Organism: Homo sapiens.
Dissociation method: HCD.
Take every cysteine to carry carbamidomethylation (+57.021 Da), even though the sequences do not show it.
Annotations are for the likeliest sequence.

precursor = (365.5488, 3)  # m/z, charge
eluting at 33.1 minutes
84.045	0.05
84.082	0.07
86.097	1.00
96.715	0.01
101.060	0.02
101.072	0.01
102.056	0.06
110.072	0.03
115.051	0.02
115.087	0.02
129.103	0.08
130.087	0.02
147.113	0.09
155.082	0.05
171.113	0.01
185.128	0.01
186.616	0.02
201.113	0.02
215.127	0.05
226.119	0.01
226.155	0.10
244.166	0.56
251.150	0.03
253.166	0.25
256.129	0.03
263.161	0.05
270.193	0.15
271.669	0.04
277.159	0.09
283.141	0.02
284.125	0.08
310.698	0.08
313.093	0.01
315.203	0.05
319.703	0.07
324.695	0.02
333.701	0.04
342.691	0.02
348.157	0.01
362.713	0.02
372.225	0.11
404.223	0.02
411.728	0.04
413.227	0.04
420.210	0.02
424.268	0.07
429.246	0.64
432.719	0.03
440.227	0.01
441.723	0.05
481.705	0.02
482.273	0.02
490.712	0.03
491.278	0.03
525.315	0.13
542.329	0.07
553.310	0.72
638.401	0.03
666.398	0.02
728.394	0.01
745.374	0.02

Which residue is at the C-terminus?
K, that is, lysine.

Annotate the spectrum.
m/z 84.045: immonium E-H2O
m/z 84.082: immonium K-NH3
m/z 86.097: immonium L/I
m/z 102.056: immonium E
m/z 115.051: internal GG
m/z 129.103: y1-H2O
m/z 130.087: y1-NH3
m/z 147.113: y1
m/z 155.082: internal PG
m/z 171.113: internal LG
m/z 186.616: y4(2+)
m/z 215.127: y5(2+)
m/z 226.119: internal GAP
m/z 226.155: y2-H2O
m/z 244.166: y2
m/z 253.166: b2-NH3
m/z 270.193: b2
m/z 271.669: y6(2+)
m/z 277.159: b5(2+)
m/z 283.141: internal GGAP
m/z 284.125: internal PGE
m/z 315.203: y3
m/z 324.695: b6-H2O(2+)
m/z 333.701: b6(2+)
m/z 372.225: y4
m/z 404.223: y9-H2O(2+)
m/z 413.227: y9(2+)
m/z 424.268: b4
m/z 429.246: y5
m/z 440.227: internal RPGE
m/z 482.273: y10-H2O(2+)
m/z 491.278: y10(2+)
m/z 525.315: a5
m/z 542.329: y6
m/z 553.310: b5
m/z 638.401: a6
m/z 666.398: b6
m/z 728.394: y8

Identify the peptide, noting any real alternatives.
LRPGELGGAPK, 0.99

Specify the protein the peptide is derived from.
Insulin receptor substrate 1 (IRS1, P35568), residues 1151 to 1161.

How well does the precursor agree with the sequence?
Computed m/z 365.5487, giving +0.2 ppm error.

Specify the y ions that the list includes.
y1, y2, y3, y4, y5, y6, y8, y9 and y10.

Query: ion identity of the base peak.
The signal at m/z 86.097 is annotated immonium L/I: the immonium ion of leucine or isoleucine.